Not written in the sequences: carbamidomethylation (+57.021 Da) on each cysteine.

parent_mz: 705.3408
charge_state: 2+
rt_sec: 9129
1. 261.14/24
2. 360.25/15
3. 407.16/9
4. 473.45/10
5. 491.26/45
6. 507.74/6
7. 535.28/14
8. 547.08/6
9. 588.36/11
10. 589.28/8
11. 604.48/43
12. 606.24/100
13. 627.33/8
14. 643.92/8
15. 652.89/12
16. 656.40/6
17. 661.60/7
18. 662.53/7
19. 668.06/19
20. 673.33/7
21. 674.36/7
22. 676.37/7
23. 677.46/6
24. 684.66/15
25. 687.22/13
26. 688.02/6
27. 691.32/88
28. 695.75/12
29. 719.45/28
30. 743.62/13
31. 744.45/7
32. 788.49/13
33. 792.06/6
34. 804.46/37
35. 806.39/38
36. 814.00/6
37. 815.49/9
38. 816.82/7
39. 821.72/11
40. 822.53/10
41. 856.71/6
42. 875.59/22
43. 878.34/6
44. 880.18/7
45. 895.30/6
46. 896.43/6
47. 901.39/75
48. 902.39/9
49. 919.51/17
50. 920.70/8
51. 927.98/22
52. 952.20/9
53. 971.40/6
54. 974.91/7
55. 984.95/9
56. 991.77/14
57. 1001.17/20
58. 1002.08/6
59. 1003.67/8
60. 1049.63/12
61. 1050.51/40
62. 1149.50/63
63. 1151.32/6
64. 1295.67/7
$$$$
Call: (carb)-AYEQALSLMVNQ (fair)
Neutral mass: 1408.667 Da
Peak labels: 606.24 = b5, 691.32 = y6, 901.39 = b8-H2O, 1149.50 = b10, 491.26 = y4, 604.48 = y5, 1050.51 = b9, 806.39 = b7, 804.46 = y7, 719.45 = b6, 261.14 = y2, 875.59 = y8, 919.51 = b8, 360.25 = y3, 535.28 = b4, 588.36 = b5-H2O, 407.16 = b3, 902.39 = b8-H2O M+1, 1003.67 = y9, 920.70 = b8 M+1, 674.36 = y6-NH3, 1295.67 = y11, 673.33 = y6-H2O

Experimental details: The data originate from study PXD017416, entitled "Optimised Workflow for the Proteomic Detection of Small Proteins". The sample under study is from Bacillus subtilis subsp. subtilis str. 168. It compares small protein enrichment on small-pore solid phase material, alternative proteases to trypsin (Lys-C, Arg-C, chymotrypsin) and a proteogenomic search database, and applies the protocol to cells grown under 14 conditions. Experimental condition: strain: 168 trp+; material: cells; extract: Lys-C digest; method: LTQ Orbitrap Elite, CID. For digestion, trypsin was used. Peptides were fragmented with CID. Expect fragment mass errors of up to 0.5 m/z.